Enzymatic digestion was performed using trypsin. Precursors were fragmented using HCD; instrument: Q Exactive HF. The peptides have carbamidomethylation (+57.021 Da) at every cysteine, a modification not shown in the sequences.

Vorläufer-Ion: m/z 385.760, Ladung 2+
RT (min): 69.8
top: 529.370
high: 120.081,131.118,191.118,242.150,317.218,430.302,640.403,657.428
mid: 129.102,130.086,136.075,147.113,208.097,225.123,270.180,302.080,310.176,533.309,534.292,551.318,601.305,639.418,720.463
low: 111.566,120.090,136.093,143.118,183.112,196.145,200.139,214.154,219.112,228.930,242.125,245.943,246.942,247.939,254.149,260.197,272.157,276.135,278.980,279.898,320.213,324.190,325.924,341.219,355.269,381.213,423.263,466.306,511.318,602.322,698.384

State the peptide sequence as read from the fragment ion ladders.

The neutral mass of the precursor (m/z 385.760, 2+) is 769.505 Da.

For the y series, read from the C-terminus and start from water plus a proton (19.018):
y1 147.113: +128.095 = K
y2 260.197: +113.084 = L/I
y3 317.218: +57.021 = G
y4 430.302: +113.084 = L/I
y5 529.370: +99.068 = V
y6 657.428: +128.058 = Q
Remainder from the last y ion to MH+: 113.08 = L/I

The b-ion series, read from the N-terminus, with a start of 1.007 (one proton):
b2 242.150: +241.143 = a gap that could be L/I + Q
b3 341.219: +99.069 = V
b5 511.318: +170.099 = a gap that could be A + V, or G + L/I
How far from the last b ion to MH+ minus water? 241.18 = a gap that could be K + L/I

The matched peptide is LQVLGLK, calculated mass 769.506 Da. Caveat: nothing in these steps tells L from I.

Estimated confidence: 99%
Labelled peaks: 147.113 y(1); 260.197 y(2); 317.218 y(3); 430.302 y(4); 529.370 y(5); 657.428 y(6); 242.150 b(2); 341.219 b(3); 511.318 b(5); 129.102 y(1)-H2O; 130.086 y(1)-NH3; 640.403 y(6)-NH3; 225.123 b(2)-NH3; 324.190 b(3)-NH3; 214.154 a(2); 270.180 internal-VLG